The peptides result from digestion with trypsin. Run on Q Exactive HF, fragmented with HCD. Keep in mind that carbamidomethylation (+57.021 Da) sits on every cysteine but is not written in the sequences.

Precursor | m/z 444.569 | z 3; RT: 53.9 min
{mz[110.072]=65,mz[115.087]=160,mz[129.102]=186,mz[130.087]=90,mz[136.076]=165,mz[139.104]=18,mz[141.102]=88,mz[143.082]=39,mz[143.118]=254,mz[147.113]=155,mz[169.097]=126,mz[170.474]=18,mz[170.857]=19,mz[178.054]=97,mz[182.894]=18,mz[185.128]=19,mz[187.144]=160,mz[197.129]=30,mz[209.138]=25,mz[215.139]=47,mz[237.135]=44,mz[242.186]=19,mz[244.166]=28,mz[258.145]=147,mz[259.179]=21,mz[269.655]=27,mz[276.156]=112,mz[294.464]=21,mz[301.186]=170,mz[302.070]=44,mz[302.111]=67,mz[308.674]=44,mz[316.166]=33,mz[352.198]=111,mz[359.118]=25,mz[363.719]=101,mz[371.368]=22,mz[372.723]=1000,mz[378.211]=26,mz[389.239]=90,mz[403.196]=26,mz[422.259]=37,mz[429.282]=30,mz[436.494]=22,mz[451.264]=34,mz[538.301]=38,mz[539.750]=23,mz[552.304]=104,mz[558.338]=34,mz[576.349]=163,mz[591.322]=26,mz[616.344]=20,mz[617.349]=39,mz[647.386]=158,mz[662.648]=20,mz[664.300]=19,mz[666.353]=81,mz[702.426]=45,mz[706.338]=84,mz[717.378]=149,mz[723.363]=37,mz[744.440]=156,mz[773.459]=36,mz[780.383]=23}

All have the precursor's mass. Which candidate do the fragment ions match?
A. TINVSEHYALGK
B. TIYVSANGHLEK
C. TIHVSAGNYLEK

C, peptide TIHVSAGNYLEK. How many b and y ions match? 2 for A, 4 for B and 11 for C.

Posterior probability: 0.99
Fragment assignments:
- 110.072: immonium H
- 129.102: y1-H2O
- 130.087: y1-NH3
- 136.076: immonium Y
- 147.113: y1
- 187.144: a2
- 197.129: b2-H2O
- 215.139: b2
- 258.145: y2-H2O
- 269.655: b5(2+)
- 276.156: y2
- 352.198: b3
- 389.239: y3
- 451.264: b4
- 538.301: b5
- 552.304: y4
- 591.322: b6-H2O
- 666.353: b7
- 706.338: y6-NH3
- 723.363: y6